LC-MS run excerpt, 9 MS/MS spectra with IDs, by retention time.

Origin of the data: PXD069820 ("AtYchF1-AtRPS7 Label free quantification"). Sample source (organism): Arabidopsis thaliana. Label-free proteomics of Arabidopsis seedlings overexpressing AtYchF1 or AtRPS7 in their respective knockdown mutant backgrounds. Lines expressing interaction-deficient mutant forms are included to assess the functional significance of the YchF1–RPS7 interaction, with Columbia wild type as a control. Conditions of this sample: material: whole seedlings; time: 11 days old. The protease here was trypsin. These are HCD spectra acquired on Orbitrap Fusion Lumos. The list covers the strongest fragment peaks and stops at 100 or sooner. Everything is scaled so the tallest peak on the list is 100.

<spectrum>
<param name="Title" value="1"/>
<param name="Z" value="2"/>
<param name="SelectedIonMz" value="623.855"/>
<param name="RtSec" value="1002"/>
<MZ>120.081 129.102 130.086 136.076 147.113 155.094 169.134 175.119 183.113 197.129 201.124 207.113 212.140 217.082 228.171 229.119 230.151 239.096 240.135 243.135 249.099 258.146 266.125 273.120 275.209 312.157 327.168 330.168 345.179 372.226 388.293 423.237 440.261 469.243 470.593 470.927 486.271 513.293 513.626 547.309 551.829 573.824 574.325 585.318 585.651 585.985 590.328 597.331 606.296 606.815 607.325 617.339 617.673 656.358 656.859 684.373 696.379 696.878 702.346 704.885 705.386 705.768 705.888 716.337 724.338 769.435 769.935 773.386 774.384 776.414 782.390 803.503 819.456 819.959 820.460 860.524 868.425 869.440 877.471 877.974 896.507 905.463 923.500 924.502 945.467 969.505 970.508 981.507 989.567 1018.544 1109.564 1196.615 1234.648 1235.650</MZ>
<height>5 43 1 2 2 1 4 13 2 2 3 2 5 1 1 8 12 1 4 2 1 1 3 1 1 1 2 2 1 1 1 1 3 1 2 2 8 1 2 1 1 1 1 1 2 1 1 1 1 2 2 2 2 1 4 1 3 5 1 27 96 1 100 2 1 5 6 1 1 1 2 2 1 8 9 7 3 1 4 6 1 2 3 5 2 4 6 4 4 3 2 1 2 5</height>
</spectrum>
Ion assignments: 147.113 y1; 275.209 y2; 388.293 y3; 803.503 y8; 860.524 y9; 989.567 y10; 551.829 y11^2; 258.146 b3; 129.102 y1-18; 130.086 y1-17; 240.135 b3-18; 230.151 a3
Assignment: GSLEGSTGAVLKK, 0.90
PTMs: none
Theoretical neutral mass: 1245.6929 Da
Intensity explained: 15%
Measured neutral mass: 1245.695 Da
Apparently also in the isolation window: LDTKPVSRPVASEPVDR (3+, m/z 622.67): 175.119 y1; 229.119 b2; 330.168 b3; 486.271 y4; 702.346 y6; 773.386 y7; 969.505 y9

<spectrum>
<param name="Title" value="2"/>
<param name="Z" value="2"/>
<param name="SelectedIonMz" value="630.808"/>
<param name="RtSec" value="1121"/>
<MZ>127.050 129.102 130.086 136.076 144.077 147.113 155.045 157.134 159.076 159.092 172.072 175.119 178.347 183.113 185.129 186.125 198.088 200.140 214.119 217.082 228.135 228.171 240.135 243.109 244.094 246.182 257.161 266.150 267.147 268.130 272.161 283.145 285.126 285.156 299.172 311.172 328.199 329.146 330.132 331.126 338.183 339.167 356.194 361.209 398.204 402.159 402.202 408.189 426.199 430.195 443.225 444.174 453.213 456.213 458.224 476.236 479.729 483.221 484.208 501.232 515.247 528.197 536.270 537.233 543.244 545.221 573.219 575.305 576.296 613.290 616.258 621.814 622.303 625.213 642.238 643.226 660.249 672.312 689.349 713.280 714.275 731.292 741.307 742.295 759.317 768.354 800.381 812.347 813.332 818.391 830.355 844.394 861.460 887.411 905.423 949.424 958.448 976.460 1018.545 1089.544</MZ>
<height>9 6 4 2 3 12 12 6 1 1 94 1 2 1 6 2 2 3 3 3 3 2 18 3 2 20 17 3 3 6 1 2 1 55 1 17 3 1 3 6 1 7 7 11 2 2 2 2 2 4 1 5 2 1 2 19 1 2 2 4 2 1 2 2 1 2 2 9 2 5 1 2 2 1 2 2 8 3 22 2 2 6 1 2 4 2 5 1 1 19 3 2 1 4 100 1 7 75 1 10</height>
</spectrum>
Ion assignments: 147.113 y1; 246.182 y2; 361.209 y3; 476.236 y4; 575.305 y5; 689.349 y6; 818.391 y7; 905.423 y8; 453.213 y8^2; 976.460 y9; 1089.544 y10; 172.072 b2; 285.156 b3; 356.194 b4; 443.225 b5; 129.102 y1-18; 130.086 y1-17; 228.171 y2-18; 458.224 y4-18; 800.381 y7-18; 887.411 y8-18; 958.448 y9-18; 479.729 y9-18^2; 536.270 y10-18^2; 155.045 b2-17; 267.147 b3-18; 268.130 b3-17; 338.183 b4-18; 339.167 b4-17; 426.199 b5-17; 768.354 b8-17; 144.077 a2; 257.161 a3; 328.199 a4; 157.134 internal-LA-28; 159.076 internal-AS; 185.129 internal-LA; 186.125 internal-NV-28; 200.140 internal-NL-28; 214.119 internal-NV; 217.082 internal-SE; 228.135 internal-NL; 244.094 internal-EN; 272.161 internal-LAS; 299.172 internal-NLA; 329.146 internal-NVD; 330.132 internal-VDD; 331.126 internal-SEN; 402.159 internal-ASEN; 430.195 internal-SENV; 444.174 internal-NVDD
Assignment: GNLASENVDDVK, 0.99
PTMs: none
Theoretical neutral mass: 1259.5994 Da
Intensity explained: 81%
Measured neutral mass: 1259.601 Da

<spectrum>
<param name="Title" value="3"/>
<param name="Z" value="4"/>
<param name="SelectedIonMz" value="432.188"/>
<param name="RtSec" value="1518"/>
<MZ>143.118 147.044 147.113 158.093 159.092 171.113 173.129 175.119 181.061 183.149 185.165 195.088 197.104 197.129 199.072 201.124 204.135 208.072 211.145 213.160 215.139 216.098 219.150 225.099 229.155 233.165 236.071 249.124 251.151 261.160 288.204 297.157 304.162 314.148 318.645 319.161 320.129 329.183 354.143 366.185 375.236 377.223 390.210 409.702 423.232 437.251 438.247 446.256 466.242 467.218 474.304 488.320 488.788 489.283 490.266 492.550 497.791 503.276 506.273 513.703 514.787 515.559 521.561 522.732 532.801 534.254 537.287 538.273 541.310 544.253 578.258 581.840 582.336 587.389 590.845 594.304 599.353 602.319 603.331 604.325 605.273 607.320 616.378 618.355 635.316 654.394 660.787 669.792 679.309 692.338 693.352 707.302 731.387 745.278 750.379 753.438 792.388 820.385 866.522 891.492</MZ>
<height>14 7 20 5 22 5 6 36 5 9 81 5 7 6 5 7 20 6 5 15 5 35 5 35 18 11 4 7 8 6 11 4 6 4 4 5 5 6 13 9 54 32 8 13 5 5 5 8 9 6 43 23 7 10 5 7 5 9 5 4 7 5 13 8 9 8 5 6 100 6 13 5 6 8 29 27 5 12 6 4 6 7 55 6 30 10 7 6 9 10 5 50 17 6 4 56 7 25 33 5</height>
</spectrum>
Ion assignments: 147.113 y1; 390.210 y3; 537.287 y4; 594.304 y5; 366.185 y6^2; 409.702 y7^2; 467.218 y8^2; 605.273 y10^2; 669.792 y11^2; 492.550 y12^3; 521.561 y13^3; 522.732 y9-18^2; 660.787 y11-18^2; 159.092 imm W
Assignment: YSHEFEDSHGFGWK, 0.90
PTMs: none
Theoretical neutral mass: 1724.7219 Da
Intensity explained: 11%
Measured neutral mass: 1724.723 Da
Apparently also in the isolation window: YREEELVSLR (3+, m/z 431.90): 175.119 y1; 288.204 y2; 375.236 y3; 474.304 y4; 578.258 b4; 587.389 y5; 707.302 b5; 820.385 b6

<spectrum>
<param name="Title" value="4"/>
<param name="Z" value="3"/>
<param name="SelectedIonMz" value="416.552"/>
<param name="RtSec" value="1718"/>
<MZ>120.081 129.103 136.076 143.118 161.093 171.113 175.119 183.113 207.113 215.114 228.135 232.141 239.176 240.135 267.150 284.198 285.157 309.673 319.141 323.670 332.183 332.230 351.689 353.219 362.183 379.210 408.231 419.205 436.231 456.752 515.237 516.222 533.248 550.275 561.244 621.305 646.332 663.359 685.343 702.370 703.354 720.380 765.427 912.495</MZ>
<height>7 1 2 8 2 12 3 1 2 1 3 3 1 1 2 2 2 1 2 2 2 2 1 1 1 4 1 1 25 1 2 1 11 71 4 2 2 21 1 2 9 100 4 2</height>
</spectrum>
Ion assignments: 332.230 y3; 765.427 y7; 912.495 y8; 456.752 y8^2; 129.103 y1-18; 161.093 a2; 120.081 imm F; 136.076 imm Y
Assignment: TSFFGYNVGKK, 0.90
PTMs: none
Theoretical neutral mass: 1246.6346 Da
Intensity explained: 6%
Measured neutral mass: 1246.634 Da

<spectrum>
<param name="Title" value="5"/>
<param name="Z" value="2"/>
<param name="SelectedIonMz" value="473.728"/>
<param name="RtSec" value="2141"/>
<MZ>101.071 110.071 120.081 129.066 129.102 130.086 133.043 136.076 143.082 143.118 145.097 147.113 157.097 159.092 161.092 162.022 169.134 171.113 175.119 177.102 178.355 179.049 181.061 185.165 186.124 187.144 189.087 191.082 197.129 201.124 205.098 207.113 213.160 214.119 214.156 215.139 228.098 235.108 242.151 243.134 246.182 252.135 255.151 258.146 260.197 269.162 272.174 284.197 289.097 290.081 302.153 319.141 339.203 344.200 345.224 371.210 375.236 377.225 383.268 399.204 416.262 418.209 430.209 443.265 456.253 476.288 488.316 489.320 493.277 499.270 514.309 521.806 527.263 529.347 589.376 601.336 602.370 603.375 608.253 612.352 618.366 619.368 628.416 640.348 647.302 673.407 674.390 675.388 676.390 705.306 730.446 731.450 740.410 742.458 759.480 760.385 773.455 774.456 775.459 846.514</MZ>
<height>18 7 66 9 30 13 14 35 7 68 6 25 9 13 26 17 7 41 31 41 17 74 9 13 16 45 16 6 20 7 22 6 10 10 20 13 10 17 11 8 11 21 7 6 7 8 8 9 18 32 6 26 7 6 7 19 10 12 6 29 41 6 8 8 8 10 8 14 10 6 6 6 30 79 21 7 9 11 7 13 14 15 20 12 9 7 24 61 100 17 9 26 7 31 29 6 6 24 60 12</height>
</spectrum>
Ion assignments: 179.049 y1; 608.253 y5; 705.306 y6; 242.151 b2; 339.203 b3; 493.277 b5; 640.348 b6; 289.097 y2-18; 290.081 y2-17; 101.071 a1; 214.156 a2; 612.352 a6; 120.081 imm F; 133.043 imm C(cam)
Assignment: QLPPGFQC(+57.02), 0.90
PTMs: carbamidomethylation on C8
Theoretical neutral mass: 945.4378 Da
Intensity explained: 17%
Measured neutral mass: 945.441 Da

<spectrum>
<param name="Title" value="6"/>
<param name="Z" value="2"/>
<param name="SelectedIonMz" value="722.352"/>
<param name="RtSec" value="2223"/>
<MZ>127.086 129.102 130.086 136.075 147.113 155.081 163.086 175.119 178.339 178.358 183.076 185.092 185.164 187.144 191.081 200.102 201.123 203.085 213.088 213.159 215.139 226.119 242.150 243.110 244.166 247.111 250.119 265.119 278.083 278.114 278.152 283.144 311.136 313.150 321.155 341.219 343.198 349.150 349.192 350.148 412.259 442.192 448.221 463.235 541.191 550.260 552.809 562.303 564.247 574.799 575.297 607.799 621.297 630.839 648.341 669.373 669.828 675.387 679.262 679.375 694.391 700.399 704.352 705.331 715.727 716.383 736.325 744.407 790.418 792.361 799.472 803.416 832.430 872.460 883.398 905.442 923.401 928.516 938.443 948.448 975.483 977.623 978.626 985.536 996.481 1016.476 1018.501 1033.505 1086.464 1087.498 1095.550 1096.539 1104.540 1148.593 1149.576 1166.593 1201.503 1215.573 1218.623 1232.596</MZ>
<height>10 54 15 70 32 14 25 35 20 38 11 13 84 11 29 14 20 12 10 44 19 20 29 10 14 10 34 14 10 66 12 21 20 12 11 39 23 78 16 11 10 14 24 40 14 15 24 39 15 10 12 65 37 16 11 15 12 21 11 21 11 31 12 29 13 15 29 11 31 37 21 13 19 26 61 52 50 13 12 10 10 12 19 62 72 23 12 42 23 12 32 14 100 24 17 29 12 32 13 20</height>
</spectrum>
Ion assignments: 175.119 y1; 550.260 y6; 621.297 y7; 736.325 y8; 883.398 y9; 996.481 y10; 1095.550 y11; 1166.593 y12; 278.114 b2; 349.150 b3; 448.221 b4; 1149.576 y12-17; 574.799 y12-18^2; 250.119 a2; 321.155 a3; 136.075 imm Y; 575.297 y12-18^2 M+1
Assignment: NYAVIFDAGSSGSR, 0.90
PTMs: none
Theoretical neutral mass: 1442.6790 Da
Intensity explained: 25%
Measured neutral mass: 1442.689 Da
Apparently also in the isolation window: VLQAQDDIVNAMK (2+, m/z 722.88): 147.113 y1; 213.159 b2; 278.152 y2; 341.219 b3; 349.192 y3; 412.259 b4; 463.235 y4; 562.303 y5; 675.387 y6; 790.418 y7; 905.442 y8; 1033.505 y9; 1104.540 y10; 1232.596 y11

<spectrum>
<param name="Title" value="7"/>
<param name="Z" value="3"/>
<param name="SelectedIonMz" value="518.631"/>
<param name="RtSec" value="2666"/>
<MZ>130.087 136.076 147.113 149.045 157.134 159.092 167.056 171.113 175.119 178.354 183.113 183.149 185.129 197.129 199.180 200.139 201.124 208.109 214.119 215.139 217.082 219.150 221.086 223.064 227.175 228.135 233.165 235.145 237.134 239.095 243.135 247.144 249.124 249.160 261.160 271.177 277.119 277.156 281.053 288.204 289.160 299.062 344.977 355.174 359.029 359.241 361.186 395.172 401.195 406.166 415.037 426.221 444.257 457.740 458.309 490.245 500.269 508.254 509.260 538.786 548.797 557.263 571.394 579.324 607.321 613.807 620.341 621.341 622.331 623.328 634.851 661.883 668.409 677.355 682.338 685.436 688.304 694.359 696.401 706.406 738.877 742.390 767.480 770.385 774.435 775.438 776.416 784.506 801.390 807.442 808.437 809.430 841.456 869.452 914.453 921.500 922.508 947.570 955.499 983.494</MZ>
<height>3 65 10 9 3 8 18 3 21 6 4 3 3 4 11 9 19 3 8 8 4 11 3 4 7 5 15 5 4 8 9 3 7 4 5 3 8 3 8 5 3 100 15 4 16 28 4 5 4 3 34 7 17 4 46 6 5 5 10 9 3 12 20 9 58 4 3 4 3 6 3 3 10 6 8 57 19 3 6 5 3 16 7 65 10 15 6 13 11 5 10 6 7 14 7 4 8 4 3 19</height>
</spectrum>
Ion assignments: 175.119 y1; 288.204 y2; 359.241 y3; 458.309 y4; 571.394 y5; 685.436 y6; 784.506 y7; 947.570 y8; 444.257 b4; 607.321 b5; 770.385 b6; 869.452 b7; 983.494 b8; 548.797 b9^2; 271.177 y2-17; 668.409 y6-17; 767.480 y7-17; 214.119 b4-17^2; 426.221 b7-18^2; 579.324 a5; 742.390 a6; 841.456 a7; 955.499 a8; 157.134 internal-AI-28; 171.113 internal-VA; 183.113 internal-SL-18; 185.129 internal-AI; 200.139 internal-NL-28; 201.124 internal-SL; 228.135 internal-NL; 249.160 internal-LY-28; 277.156 internal-LY; 136.076 imm Y
Assignment: RSSLYYVNLVAIR, 0.99
PTMs: none
Theoretical neutral mass: 1552.8726 Da
Intensity explained: 49%
Measured neutral mass: 1552.871 Da

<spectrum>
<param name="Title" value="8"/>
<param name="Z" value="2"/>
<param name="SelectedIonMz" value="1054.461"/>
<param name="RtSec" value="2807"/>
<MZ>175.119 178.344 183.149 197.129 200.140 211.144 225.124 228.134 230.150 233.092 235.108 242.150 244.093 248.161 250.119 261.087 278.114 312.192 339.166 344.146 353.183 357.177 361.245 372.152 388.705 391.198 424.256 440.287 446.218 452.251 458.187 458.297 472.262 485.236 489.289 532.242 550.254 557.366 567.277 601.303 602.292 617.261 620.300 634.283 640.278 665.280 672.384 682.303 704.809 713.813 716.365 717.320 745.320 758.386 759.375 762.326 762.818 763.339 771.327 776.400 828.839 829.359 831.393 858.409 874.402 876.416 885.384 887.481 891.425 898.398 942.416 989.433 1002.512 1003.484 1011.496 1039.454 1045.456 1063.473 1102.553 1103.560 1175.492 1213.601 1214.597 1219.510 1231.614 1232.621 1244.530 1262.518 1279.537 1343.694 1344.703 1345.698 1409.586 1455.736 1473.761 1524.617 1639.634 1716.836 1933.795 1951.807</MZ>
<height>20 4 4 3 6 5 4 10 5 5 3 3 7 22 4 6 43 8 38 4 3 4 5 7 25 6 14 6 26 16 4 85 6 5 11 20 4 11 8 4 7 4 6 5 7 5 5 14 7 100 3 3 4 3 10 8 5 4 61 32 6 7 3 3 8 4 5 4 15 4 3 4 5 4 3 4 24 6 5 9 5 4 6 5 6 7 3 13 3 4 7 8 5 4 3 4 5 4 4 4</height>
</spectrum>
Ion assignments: 175.119 y1; 489.289 y4; 776.400 y7; 891.425 y8; 1063.473 y10; 532.242 y10^2; 1279.537 y12; 640.278 y12^2; 713.813 y13^2; 771.327 y14^2; 828.839 y15^2; 885.384 y16^2; 942.416 y17^2; 225.124 b2; 339.166 b3; 452.251 b4; 567.277 b5; 682.303 b6; 1045.456 b9; 1933.795 b18; 472.262 y4-17; 601.303 y5-17; 758.386 y7-18; 759.375 y7-17; 874.402 y8-17; 989.433 y9-17; 1175.492 y11-17; 1262.518 y12-17; 1409.586 y13-17; 704.809 y13-18^2; 1524.617 y14-17; 762.326 y14-18^2; 762.818 y14-17^2; 1639.634 y15-17; 550.254 b5-17; 665.280 b6-17; 898.398 b8-18; 197.129 a2; 424.256 a4; 200.140 internal-LN-28; 228.134 internal-LN; 235.108 internal-FS; 344.146 internal-LDD; 458.187 internal-NLDD
Assignment: (-17.03)-QLNLDDFSEGDDSAESARR, 0.99
PTMs: cyclisation to pyroglutamate on the N-terminus
Theoretical neutral mass: 2106.9090 Da
Intensity explained: 54%
Measured neutral mass: 2106.907 Da

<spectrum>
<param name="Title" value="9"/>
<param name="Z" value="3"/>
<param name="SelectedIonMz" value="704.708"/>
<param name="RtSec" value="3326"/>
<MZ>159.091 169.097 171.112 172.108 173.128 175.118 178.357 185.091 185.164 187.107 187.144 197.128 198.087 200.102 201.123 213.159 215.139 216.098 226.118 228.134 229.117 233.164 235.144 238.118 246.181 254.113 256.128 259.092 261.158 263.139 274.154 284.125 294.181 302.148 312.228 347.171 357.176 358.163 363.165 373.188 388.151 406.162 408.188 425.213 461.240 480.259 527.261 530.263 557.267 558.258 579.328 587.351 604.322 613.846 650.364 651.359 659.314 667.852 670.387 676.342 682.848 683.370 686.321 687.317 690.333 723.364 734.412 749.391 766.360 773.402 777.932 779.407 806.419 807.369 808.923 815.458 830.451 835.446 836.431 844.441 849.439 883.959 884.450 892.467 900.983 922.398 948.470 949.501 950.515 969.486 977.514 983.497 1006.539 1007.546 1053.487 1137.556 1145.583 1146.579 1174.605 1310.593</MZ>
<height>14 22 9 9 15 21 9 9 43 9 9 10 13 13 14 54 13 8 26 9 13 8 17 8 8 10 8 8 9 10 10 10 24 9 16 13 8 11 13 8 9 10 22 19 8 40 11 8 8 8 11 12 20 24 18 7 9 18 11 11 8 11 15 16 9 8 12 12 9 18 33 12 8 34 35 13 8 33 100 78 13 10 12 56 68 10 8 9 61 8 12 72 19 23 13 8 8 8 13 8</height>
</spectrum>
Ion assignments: 175.118 y1; 613.846 y10^2; 670.387 y11^2; 734.412 y12^2; 777.932 y13^2; 835.446 y14^2; 892.467 y15^2; 977.514 y17^2; 216.098 b3; 558.258 b6; 969.486 b18^2; 883.959 y15-17^2; 198.087 b3-18; 425.213 b5-18
Assignment: ASGLNDSQIPEILNEISRR, 0.99
PTMs: none
Theoretical neutral mass: 2111.0971 Da
Intensity explained: 15%
Measured neutral mass: 2111.102 Da